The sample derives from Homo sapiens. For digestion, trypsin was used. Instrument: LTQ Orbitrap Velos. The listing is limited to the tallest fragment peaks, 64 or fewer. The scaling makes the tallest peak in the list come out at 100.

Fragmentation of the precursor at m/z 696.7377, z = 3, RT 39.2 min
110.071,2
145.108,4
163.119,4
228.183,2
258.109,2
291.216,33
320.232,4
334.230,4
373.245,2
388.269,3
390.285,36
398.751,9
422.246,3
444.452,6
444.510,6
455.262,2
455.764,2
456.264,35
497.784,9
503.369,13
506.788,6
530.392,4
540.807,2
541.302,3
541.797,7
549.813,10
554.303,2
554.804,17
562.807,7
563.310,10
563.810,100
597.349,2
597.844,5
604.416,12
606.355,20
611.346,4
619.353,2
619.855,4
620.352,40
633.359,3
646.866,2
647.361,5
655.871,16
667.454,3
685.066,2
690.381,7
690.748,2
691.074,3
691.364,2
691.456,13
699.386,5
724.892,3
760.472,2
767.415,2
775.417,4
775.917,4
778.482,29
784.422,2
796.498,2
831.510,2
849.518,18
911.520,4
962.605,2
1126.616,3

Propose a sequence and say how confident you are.
[iTRAQ4plex]-LK[iTRAQ4plex]HEDTNLASSTIVK[iTRAQ4plex]
Match probability: 0.99
Also possible: -

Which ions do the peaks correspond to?
291.216 -> y1 | 390.285 -> y2 | 503.369 -> y3 | 604.416 -> y4 | 691.456 -> y5 | 778.482 -> y6 | 849.518 -> y7 | 962.605 -> y8 | 646.866 -> y11++ | 530.392 -> b2 | 667.454 -> b3 | 334.230 -> b3++ | 796.498 -> b4 | 398.751 -> b4++ | 911.520 -> b5 | 456.264 -> b5++ | 506.788 -> b6++ | 1126.616 -> b7 | 563.810 -> b7++ | 620.352 -> b8++ | 655.871 -> b9++ | 699.386 -> b10++ | 760.472 -> y6-H2O | 831.510 -> y7-H2O | 497.784 -> b6-H2O++ | 554.804 -> b7-H2O++ | 611.346 -> b8-H2O++ | 647.361 -> b9-NH3++ | 690.381 -> b10-H2O++ | 784.422 -> b12-H2O++ | 110.071 -> imm H | 145.108 -> cleaved tag

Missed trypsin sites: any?
The enzyme failed to cut after K2, giving a count of 1.

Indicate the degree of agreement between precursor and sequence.
Since the calculated m/z is 696.7390, the error works out to -1.9 ppm.

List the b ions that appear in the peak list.
b2, b3, b4, b5, b6, b7, b8, b9 and b10.

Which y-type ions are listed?
y1, y2, y3, y4, y5, y6, y7, y8 and y11.